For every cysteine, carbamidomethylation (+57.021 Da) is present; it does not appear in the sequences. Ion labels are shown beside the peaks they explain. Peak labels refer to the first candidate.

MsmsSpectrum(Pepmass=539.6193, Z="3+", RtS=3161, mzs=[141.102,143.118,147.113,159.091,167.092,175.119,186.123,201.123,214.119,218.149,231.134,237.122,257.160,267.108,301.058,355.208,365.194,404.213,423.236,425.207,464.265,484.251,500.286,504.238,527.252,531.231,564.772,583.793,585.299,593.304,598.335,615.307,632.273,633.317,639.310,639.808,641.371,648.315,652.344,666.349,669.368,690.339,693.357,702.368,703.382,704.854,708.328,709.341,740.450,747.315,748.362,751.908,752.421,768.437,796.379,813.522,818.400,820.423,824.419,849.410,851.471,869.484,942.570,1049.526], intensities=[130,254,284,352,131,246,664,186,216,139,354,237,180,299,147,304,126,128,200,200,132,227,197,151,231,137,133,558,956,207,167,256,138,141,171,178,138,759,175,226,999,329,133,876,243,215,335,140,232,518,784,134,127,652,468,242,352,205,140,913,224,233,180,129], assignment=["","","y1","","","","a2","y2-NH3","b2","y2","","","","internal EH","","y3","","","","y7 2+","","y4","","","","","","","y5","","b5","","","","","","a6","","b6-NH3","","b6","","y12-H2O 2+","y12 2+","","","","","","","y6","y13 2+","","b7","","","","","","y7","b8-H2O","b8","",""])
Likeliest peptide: NVIRDAVTYTEHAK
Probability: 99%
Modified residues: none | Theoretical neutral mass: 1615.8318 Da | Precursor error: +2.6 ppm | Backbone bonds with an ion: 11 of 13 | Taxon: Homo sapiens

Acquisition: The sample was obtained from Homo sapiens. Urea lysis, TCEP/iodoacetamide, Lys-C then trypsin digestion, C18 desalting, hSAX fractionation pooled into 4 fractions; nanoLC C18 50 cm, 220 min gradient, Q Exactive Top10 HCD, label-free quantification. Fragmentation was done with HCD.